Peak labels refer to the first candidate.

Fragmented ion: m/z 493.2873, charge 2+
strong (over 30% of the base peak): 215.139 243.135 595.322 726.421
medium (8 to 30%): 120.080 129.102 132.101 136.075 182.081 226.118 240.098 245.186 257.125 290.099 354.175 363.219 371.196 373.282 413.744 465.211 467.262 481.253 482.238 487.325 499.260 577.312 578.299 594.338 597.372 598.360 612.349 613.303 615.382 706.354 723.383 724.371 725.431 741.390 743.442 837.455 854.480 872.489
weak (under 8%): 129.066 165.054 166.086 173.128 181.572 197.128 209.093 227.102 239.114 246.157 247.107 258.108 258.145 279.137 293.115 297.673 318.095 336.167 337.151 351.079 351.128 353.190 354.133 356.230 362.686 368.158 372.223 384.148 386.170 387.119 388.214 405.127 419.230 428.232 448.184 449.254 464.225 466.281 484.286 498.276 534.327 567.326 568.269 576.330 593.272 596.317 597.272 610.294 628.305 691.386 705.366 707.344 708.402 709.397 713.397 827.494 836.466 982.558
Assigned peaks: 215.139 [a2], 243.135 [b2], 726.421 [y6-NH3], 741.390 [b6], 743.442 [y6], 854.480 [b7], 872.489 [y7], 724.371 [b6-NH3], 132.101 [y1], 499.260 [b4], 240.098 [internal EQ-H2O], 371.196 [b3], 487.325 [y4], 723.383 [b6-H2O], 245.186 [y2], 598.360 [y5-NH3], 615.382 [y5], 837.455 [b7-NH3], 613.303 [b5], 257.125 [internal QQ], 373.282 [y3], 356.230 [internal NKL], 836.466 [b7-H2O], 362.686 [b6-NH3²⁺], 372.223 [y6²⁺], 368.158 [internal EQQ-H2O], 484.286 [parent-H2O²⁺], 713.397 [a6], 258.108 [internal EQ], 419.230 [b7-NH3²⁺], 428.232 [y7-NH3²⁺], 386.170 [internal EQQ]
Putative peptide: LEQQNKLL
How sure: 99%
Close rivals: none
Mods: none; Calculated mass: 984.5604 Da; Intensity explained: 50%; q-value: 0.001; Residues the ladder does not order: none

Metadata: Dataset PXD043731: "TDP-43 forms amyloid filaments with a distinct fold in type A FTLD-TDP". The sample comes from Homo sapiens. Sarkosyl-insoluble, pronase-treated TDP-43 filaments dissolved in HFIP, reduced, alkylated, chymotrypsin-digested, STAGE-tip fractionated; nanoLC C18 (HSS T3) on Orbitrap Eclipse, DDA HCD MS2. Digestion: chymotrypsin. Tandem mass spectra were obtained on Orbitrap Eclipse by means of HCD fragmentation.